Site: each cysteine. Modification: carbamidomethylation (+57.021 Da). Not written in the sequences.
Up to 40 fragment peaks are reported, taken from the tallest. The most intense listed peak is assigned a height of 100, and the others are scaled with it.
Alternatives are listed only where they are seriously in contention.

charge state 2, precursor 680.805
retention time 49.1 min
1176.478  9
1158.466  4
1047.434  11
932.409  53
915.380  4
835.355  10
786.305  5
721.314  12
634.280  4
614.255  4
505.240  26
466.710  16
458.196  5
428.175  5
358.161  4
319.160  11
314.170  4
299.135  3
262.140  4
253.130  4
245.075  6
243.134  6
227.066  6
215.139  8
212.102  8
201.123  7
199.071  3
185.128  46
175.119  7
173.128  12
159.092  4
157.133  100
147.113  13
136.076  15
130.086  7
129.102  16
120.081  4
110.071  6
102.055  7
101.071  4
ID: ALEDPNSEWGDK 99%
Elemental formula: C58H85N15O23
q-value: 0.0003
Order not fixed by the main ion series: A1-L2
What each peak is: imm E (102.055), y1-H2O (129.102), y1-NH3 (130.086), y1 (147.113), a2 (157.133), imm W (159.092), b2 (185.128), PN internal (212.102), LE-CO internal (215.139), ED-H2O internal (227.066), LE internal (243.134), ED internal (245.075), y2 (262.140), PNS internal (299.135), b3 (314.170), y3 (319.160), LED internal (358.161), PNSE internal (428.175), y8-NH3^2+ (458.196), y8^2+ (466.710), y4 (505.240), PNSEW internal (614.255), y5 (634.280), y6 (721.314), y7 (835.355), y8-NH3 (915.380), y8 (932.409), y9 (1047.434), y10-H2O (1158.466), y10 (1176.478)

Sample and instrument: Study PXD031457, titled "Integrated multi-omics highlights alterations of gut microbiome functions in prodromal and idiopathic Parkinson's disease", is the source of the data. Experimental condition: organism: human gut metagenome; material: feces. Enzymatic digestion was performed using trypsin. The peptides were measured on Q Exactive HF.